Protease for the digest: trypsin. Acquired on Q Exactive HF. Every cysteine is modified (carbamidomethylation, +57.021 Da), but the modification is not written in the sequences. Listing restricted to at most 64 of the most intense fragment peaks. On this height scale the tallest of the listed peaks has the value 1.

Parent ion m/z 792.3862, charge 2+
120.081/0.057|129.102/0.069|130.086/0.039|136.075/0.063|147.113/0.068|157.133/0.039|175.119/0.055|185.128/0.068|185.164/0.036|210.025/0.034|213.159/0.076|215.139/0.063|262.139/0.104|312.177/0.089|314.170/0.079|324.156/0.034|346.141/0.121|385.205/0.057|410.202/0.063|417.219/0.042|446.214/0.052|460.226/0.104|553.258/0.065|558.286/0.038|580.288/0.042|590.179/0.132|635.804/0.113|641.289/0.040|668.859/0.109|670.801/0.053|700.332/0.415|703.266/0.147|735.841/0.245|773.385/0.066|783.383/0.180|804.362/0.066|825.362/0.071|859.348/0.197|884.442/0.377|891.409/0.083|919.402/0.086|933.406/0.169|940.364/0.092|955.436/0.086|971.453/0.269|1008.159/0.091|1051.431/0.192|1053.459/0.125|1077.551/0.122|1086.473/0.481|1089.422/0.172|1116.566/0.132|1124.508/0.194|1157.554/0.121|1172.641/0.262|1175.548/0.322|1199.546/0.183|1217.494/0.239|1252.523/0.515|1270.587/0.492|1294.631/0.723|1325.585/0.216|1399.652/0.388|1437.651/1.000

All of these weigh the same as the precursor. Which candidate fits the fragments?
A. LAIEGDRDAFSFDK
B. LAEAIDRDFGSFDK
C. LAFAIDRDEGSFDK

Which one? B, LAEAIDRDFGSFDK.

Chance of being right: 0.99
Peaks accounted for:
- 120.081: immonium F
- 129.102: y1-H2O
- 130.086: y1-NH3
- 147.113: y1
- 157.133: a2
- 185.128: b2
- 262.139: y2
- 314.170: b3
- 385.205: b4
- 553.258: y5
- 635.804: y11++
- 700.332: y6
- 735.841: y13++
- 783.383: p-H2O++
- 884.442: b8
- 971.453: y8
- 1086.473: y9
- 1157.554: b11-H2O
- 1175.548: b11
- 1199.546: y10
- 1270.587: y11
- 1399.652: y12
- 1437.651: b13